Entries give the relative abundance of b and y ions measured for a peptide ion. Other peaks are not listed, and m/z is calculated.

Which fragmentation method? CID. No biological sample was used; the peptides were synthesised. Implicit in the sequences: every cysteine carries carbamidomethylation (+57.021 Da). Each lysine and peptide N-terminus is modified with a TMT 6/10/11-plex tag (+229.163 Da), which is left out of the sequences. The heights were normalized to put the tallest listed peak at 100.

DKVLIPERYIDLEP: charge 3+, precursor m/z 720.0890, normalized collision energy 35
345.197 4 b1
351.731 2 b2(2+)
401.265 7 b3(2+)
457.807 16 b4(2+)
514.349 18 b5(2+)
562.876 2 b6(2+)
627.397 2 b7(2+)
705.448 2 b8(2+)
843.521 5 b10(2+)
901.035 25 b11(2+)
907.535 4 y13(2+)
914.608 2 b4
957.577 22 b12(2+)
1022.098 100 b13(2+)
1027.692 4 b5
1131.568 11 y9

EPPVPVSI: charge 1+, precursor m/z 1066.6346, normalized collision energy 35
359.213 11 b1
415.255 6 y4
456.266 4 b2
553.318 2 b3
611.376 1 y6
652.387 52 b4
708.429 100 y7
749.440 1 b5
848.508 15 b6
935.540 9 b7

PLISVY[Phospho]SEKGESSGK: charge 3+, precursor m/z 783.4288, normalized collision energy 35
304.184 2 y4(2+)
327.223 1 b1
376.276 23 y1
433.297 9 y2
440.307 35 b2
520.329 10 y3
553.391 51 b3
575.845 30 y7(2+)
607.361 31 y4
640.423 19 b4
683.883 22 y9(2+)
736.404 14 y5
739.492 23 b5
793.425 25 y6
805.397 16 y10(2+)
806.941 12 b10(2+)
854.932 10 y11(2+)
871.463 37 b11(2+)
898.448 100 y12(2+)
914.979 12 b12(2+)
954.990 34 y13(2+)
958.495 3 b13(2+)
982.521 7 b6
987.005 8 b14(2+)
1011.532 21 y14(2+)
1069.553 3 b7
1150.683 4 y7
1198.596 10 b8
1366.758 1 y9

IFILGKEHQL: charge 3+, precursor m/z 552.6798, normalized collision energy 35
260.160 4 y2
343.254 2 b1
397.219 8 y3
470.774 6 y6(2+)
490.323 4 b2
526.262 4 y4
527.316 6 y7(2+)
565.889 15 b6(2+)
603.407 8 b3
630.410 56 b7(2+)
657.393 4 y9(2+)
698.939 100 b8(2+)
716.491 4 b4
762.969 8 b9(2+)